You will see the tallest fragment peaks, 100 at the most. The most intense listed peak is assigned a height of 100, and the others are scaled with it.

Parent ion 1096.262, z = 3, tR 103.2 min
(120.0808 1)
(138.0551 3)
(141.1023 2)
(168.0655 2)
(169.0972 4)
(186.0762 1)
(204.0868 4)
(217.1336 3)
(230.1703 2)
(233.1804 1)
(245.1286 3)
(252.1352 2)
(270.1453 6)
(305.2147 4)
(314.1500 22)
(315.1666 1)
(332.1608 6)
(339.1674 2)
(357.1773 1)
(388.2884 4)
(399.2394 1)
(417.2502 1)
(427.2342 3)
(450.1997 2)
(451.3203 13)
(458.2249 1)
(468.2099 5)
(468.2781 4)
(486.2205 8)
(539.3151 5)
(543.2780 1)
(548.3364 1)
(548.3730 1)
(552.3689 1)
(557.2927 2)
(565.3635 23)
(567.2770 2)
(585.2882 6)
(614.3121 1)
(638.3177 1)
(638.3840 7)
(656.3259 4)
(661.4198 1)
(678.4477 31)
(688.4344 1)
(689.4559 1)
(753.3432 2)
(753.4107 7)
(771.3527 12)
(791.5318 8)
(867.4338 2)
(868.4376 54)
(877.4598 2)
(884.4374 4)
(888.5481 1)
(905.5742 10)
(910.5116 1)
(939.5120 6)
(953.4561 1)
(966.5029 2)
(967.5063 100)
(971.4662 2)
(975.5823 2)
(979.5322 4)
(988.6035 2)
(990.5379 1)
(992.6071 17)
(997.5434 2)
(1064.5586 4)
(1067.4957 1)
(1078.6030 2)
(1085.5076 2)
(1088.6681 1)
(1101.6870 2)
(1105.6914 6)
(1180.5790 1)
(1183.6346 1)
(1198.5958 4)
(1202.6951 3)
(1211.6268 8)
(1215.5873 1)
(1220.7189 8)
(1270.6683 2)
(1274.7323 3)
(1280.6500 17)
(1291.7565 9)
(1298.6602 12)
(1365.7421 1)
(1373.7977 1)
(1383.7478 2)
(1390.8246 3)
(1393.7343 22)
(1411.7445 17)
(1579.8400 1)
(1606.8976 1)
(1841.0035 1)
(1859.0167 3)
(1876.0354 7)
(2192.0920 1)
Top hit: [+304.2071]-YAVDDVPFSIPATSEVADLSNIINK[+304.2071]
Certainty: very high, 99%
PTMs: a TMTpro tag on the N-terminus and a TMTpro tag on K25; Formula: C136[13C]14H238N30[15N]4O47; Explained intensity: 83%; Bond coverage: 22 of 24; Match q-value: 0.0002; Protein: Ribosome biogenesis protein WDR12 (Wdr12, P61480); Position in protein: 15-39
Fragment assignments: 967.5063 b(6) | 868.4376 b(5) | 678.4477 y(3) | 565.3635 y(2) | 314.1500 int(PFS-18) | 1393.7343 b(10)-18 | 1411.7445 b(10) | 1280.6500 b(9)-18 | 992.6071 y(6) | 451.3203 y(1) | 1298.6602 b(9) | 905.5742 y(5) | 1291.7565 y(9) | 486.2205 int(PATSE) | 1220.7189 y(8) | 791.5318 y(4) | 1211.6268 b(8) | 638.3840 b(3) | 753.4107 b(4) | 1876.0354 y(15) | 585.2882 int(PATSEV) | 1105.6914 y(7) | 270.1453 int(PAT) | 939.5120 a(6) | 332.1608 int(PFS) | 539.3151 b(2) | 468.2781 b(1) | 305.2147 intact tag | 169.0972 int(PA) | 1064.5586 b(7) | 245.1286 int(PF) | 1274.7323 y(9)-17 | 1859.0167 y(15)-17 | 217.1336 int(PF-28) | 1390.8246 y(10) | 1383.7478 a(10) | 975.5823 y(6)-17 | 252.1352 int(PAT-18) | 1270.6683 a(9) | 141.1023 int(PA-28) | 1606.8976 y(12) | 357.1773 int(PATS) | 548.3364 y(2)-17 | 1183.6346 a(8) | 1365.7421 y(23)-18^2+ | 1088.6681 y(7)-17 | 1373.7977 y(10)-17 | 888.5481 y(5)-17 | 1579.8400 b(12) | 661.4198 y(3)-17 | 315.1666 int(LSN) | 120.0808 imm F

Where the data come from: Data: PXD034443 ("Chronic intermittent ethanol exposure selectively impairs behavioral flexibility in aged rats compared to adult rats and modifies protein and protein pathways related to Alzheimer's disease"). Sample origin: Rattus norvegicus. Experimental condition: material: hippocampus; time: aged (70 weeks old at start); tmt mix: ethanol gavage and water gavage rats; fraction: 4. Proteolysis was carried out with trypsin. Data acquired on Q Exactive HF.